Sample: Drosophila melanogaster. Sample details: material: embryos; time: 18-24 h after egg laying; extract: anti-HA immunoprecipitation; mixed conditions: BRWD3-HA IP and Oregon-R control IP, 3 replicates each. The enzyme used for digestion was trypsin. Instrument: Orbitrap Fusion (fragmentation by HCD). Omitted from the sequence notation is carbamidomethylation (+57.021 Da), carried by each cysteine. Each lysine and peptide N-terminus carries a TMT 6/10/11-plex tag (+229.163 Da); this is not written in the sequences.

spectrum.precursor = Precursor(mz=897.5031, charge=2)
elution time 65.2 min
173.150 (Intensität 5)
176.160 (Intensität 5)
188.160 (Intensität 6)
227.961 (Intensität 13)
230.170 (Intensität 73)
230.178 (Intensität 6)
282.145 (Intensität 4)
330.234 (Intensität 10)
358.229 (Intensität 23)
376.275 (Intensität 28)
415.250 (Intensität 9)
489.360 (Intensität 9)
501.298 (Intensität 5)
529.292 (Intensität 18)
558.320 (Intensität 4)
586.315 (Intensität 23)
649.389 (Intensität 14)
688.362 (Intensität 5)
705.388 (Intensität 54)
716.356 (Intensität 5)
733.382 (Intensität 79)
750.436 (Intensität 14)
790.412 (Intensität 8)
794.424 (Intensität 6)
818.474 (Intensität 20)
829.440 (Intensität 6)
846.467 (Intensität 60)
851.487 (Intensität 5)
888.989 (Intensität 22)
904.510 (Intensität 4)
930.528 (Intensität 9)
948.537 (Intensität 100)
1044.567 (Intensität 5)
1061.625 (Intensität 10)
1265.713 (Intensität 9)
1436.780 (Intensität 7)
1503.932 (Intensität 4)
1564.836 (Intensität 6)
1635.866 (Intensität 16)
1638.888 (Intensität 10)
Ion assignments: 376.275 (y1), 489.360 (y2), 649.389 (y3), 750.436 (y4), 851.487 (y5), 948.537 (y6), 1061.625 (y7), 1265.713 (y9), 1436.780 (y11), 358.229 (b1), 415.250 (b2), 529.292 (b3), 586.315 (b4), 733.382 (b5), 846.467 (b6), 1044.567 (b8), 930.528 (y6-H2O), 716.356 (b5-NH3), 829.440 (b6-NH3), 330.234 (a1), 501.298 (a3), 558.320 (a4), 705.388 (a5), 818.474 (a6), 888.989 (precursor-NH3++), 230.170 (cleaved tag)
Rank 1: QGNGFIPTTCLK
Chance of being right: 0.99
Modifications: only the fixed ones | Precursor error: +0.3 ppm | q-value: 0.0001 | Observed mass: 1792.992 Da